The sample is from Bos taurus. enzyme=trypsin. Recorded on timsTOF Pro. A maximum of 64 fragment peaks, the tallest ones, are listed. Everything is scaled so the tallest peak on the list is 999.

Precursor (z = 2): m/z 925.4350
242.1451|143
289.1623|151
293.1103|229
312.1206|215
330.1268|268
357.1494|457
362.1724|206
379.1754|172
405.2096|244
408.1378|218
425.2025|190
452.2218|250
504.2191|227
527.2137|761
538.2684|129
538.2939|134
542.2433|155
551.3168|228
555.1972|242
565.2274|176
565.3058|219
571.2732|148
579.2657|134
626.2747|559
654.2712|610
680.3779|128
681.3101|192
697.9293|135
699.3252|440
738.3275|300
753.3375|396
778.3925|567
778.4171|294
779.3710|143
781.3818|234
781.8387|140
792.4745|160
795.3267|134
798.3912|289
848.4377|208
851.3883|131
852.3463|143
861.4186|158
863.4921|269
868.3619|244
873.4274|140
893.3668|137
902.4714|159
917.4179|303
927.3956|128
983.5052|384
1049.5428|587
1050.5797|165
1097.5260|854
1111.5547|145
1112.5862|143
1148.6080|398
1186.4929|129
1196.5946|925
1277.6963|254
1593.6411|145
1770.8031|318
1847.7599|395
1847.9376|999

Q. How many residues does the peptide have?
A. It contains 15 residues.

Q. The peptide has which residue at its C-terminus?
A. Arginine, i.e. R.

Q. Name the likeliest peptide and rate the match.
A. YEDFVVDGFNVLYNR (0.99)

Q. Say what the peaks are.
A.
1196.5946 y10
1097.5260 y9
654.2712 b5
626.2747 a5
753.3375 b6
778.4171 y6
452.2218 y3
868.3619 b7
555.1972 b4
293.1103 b2
565.3058 y4
408.1378 b3
289.1623 y2
1186.4929 b10

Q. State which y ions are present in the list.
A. y2, y3, y4, y6, y9 and y10.

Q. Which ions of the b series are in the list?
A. b2, b3, b4, b5, b6, b7 and b10.